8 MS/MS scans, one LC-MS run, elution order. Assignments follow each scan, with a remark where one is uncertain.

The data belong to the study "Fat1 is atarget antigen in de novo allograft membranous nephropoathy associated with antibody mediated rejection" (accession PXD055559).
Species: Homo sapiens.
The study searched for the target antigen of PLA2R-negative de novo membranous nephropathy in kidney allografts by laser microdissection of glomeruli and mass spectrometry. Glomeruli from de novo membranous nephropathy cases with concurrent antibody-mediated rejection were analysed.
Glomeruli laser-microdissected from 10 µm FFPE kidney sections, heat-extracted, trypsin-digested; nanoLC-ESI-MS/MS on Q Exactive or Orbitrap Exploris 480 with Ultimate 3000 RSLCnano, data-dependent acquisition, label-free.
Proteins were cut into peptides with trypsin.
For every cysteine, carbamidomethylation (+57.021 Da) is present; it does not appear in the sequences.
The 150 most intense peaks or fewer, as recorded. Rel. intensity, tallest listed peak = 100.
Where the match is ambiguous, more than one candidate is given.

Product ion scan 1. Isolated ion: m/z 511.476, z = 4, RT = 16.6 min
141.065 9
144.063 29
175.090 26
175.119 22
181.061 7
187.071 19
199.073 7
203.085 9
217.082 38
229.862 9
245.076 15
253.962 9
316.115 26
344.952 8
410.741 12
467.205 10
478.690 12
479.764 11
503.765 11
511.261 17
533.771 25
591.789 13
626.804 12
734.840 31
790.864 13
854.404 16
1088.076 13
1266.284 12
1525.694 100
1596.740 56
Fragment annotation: y1 +R = 175.119 | y9++ = 533.771 | y11++ +AD = 626.804 | y13++ +SE = 734.840 | y14 +G = 1525.694 | y15 +A = 1596.740 | b2 +MA = 203.085 | a2 = 175.090 | AD internal = 187.071 | SE internal = 217.082 | DE internal = 245.076 | ADE internal = 316.115
Ranked matches:
* MADEAGSEADHEGTHSTK(+14.02)R [very low]
* MADEAGSEADHE(+14.02)GTHSTKR [very low]
The peaks do not settle the modification site.

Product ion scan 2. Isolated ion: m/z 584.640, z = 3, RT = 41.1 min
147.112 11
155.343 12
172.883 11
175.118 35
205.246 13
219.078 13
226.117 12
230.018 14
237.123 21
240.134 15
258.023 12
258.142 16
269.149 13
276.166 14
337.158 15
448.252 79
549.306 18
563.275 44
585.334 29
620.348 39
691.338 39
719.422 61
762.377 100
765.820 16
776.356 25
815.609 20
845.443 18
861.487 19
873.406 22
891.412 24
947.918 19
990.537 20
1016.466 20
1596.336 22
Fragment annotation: y1 +R = 175.118 | y2 +T = 276.166 | y4 +TA = 448.252 | y5 +D = 563.275 | y6 +Q = 691.338 | y7 +A = 762.377 | y8 +E = 891.412 | b5 = 549.306 | b6 +A = 620.348 | b7 +V = 719.422 | b9 +AA = 861.487 | b10 +E = 990.537 | y8-H2O = 873.406 | y10-NH3 = 1016.466
Ranked matches:
* IAHAK(+27.99)AVAAEAQDTATR [fairly high]

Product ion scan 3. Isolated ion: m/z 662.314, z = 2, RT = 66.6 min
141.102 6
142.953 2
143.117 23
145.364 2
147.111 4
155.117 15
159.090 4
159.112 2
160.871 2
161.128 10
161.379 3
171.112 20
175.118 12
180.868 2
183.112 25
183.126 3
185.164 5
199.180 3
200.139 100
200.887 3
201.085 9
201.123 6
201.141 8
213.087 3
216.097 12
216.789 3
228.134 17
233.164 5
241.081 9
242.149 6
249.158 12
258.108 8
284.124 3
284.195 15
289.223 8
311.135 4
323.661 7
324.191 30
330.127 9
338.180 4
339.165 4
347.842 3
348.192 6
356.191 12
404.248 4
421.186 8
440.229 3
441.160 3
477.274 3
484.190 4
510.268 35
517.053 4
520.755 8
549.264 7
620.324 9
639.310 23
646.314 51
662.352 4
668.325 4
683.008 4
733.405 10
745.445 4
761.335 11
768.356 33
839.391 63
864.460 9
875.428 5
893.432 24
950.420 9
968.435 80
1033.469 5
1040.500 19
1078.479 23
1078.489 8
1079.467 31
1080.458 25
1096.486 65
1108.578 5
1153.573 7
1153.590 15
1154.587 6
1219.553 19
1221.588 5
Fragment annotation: no assignments
Ranked matches: unidentified

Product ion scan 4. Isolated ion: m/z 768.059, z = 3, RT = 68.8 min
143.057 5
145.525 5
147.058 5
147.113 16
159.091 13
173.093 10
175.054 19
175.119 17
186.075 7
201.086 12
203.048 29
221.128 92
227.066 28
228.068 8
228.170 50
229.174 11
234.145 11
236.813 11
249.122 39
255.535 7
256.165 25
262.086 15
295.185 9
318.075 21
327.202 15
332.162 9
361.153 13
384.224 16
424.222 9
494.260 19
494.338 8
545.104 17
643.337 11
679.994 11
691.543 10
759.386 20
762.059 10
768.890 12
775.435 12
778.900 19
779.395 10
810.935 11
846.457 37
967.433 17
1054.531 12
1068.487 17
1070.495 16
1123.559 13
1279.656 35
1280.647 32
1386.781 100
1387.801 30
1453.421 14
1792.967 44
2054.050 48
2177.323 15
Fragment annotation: y1 +K = 147.113 | y2 +S = 234.145 | y13 = 1386.781 | y14++ +Y = 775.435 | y15++ +A = 810.935 | y16++ +A = 846.457 | y17 +T = 1792.967 | y19 +TC = 2054.050 | b2 +TF = 249.122 | b3-H2O = 332.162 | a2 = 221.128 | precursor-H2O+++ = 762.059 | TA internal = 173.093 | TC internal = 262.086
Ranked matches:
* TFTCTAAYPESK(+14.02)TPLTATLSK [very low]
* TFTCTAAYPE(+14.02)SKTPLTATLSK [very low]
The peaks do not settle the modification site.

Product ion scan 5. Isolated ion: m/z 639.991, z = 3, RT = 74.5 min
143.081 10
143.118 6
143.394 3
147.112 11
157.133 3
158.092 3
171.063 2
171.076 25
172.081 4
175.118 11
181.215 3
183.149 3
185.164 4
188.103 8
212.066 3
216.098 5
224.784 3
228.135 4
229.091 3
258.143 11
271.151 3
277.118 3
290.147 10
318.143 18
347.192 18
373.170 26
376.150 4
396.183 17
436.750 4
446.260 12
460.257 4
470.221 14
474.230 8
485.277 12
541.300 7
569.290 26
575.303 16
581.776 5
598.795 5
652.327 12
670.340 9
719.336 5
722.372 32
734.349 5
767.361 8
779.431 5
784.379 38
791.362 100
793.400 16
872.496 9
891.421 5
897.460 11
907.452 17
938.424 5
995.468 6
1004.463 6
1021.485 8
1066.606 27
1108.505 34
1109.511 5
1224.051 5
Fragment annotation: y1 +K = 147.112 | y3 +AE = 347.192 | y4 +V = 446.260 | y5 +E = 575.303 | y6 +F = 722.372 | y7 +A = 793.400 | y8 +N = 907.452 | y9 +N = 1021.485 | b2 +K(+14.02)D = 258.143 | b3 +D = 373.170 | b4 +P = 470.221 | b5 +V = 569.290 | b6 +T = 670.340 | b7 +N = 784.379 | b8 +L = 897.460 | b11++ +NNA = 598.795 | y9-NH3 = 1004.463 | b6-H2O = 652.327 | b7-NH3 = 767.361 | b10-NH3 = 1108.505 | a5 = 541.300 | TN-CO internal = 188.103 | TN internal = 216.098 | NL internal = 228.135 | NN internal = 229.091 | FE internal = 277.118 | b10-NH3 iso1 = 1109.511
Ranked matches:
* K(+14.02)DDPVTNLNNAFEVAEK [fairly high]

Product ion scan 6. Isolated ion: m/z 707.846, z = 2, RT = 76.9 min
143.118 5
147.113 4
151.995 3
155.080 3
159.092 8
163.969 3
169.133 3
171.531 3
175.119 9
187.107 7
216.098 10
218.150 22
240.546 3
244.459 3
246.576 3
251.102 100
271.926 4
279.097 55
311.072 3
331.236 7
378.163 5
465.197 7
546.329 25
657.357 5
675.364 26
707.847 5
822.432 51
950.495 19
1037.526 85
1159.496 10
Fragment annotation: no assignments
Ranked matches: no reliable match

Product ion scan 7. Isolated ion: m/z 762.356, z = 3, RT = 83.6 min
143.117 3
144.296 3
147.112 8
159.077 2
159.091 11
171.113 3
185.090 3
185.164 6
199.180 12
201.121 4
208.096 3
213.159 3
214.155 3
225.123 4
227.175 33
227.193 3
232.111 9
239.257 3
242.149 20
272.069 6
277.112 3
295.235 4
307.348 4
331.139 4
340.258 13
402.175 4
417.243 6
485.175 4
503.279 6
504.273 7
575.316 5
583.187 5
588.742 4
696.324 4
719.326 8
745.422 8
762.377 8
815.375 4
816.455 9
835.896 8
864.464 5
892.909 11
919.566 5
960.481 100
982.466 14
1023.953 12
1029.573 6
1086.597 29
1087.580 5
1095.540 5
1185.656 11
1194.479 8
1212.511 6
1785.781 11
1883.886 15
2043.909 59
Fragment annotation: y1 +K = 147.112 | y4 +EQV = 503.279 | y8 = 960.481 | y15++ = 892.909 | y16 +V = 1883.886 | y17 +C = 2043.909 | b2 +IQ = 242.149 | b3 +C = 402.175 | b10 = 1212.511 | b2-NH3 = 225.123 | b10-H2O = 1194.479 | a2 = 214.155 | W immonium = 159.091
Ranked matches:
* IQCVDGEWTTLPTCVEQVK and a sodium ion in place of a proton (+21.982 Da), position not fixed by the fragments [low]

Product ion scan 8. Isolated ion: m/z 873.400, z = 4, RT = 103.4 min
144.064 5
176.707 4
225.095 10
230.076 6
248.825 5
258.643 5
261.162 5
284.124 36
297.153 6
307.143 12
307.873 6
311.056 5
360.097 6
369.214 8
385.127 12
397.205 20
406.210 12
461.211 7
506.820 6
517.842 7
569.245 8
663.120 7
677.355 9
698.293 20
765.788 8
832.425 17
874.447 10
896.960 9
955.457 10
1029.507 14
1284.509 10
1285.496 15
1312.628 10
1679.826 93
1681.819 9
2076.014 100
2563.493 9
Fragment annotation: no assignments
Ranked matches: unassigned